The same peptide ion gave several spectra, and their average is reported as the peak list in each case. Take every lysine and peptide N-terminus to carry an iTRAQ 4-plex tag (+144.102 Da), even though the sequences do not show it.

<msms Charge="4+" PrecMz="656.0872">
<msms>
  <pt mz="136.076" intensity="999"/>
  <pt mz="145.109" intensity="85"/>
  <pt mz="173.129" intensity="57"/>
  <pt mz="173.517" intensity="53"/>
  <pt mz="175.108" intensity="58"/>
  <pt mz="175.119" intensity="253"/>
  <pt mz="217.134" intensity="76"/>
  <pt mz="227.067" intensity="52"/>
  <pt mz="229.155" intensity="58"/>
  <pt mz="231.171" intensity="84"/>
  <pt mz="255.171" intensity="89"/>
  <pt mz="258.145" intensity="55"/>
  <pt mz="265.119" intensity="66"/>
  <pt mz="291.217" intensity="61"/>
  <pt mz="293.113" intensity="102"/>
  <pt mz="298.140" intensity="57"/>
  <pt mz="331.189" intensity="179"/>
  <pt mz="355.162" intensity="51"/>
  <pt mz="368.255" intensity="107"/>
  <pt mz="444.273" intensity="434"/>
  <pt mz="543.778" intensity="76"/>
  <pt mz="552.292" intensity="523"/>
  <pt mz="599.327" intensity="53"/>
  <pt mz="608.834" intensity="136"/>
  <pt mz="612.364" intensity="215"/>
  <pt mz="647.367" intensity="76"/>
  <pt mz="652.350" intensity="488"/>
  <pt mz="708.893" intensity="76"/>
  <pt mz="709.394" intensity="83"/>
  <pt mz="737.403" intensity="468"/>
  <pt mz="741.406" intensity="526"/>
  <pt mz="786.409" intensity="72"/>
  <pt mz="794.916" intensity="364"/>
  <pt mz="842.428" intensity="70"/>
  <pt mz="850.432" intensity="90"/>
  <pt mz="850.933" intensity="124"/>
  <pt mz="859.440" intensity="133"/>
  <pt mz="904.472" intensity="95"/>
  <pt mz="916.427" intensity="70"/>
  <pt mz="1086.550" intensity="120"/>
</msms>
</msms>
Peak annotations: immonium Y (136.076) | b5 (741.406) | y9++ (552.292) | y11++ (652.350) | y13++ (737.403) | b2 (444.273) | y14++ (794.916) | y1 (175.119) | b4 (612.364) | b1 (331.189) | y10++ (608.834) | y15-H2O++ isotope (850.933) | y9-NH3 (1086.550) | int. EY (293.113) | b6 (904.472) | y15-H2O++ (850.432) | tag ion (145.109) | y12++ isotope (709.394) | y9-NH3++ (543.778) | y12++ (708.893) | y14-NH3++ (786.409) | y7-NH3 (842.428) | int. EY-CO (265.119) | int. PAE (298.140) | int. GLS (258.145) | y5-NH3 (599.327)
Putative IDs: {"WLPAEYEDGLSLPFGWTPSRR": 0.99}
Elemental formula: C120[13C]3H177N30[15N]O33
Calculated monoisotopic mass: 2620.3196 Da
Share of listed intensity explained: 85%
Bonds covered: 12 of 20

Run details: The sample under study is from Plasmodium falciparum. Fragmented using HCD.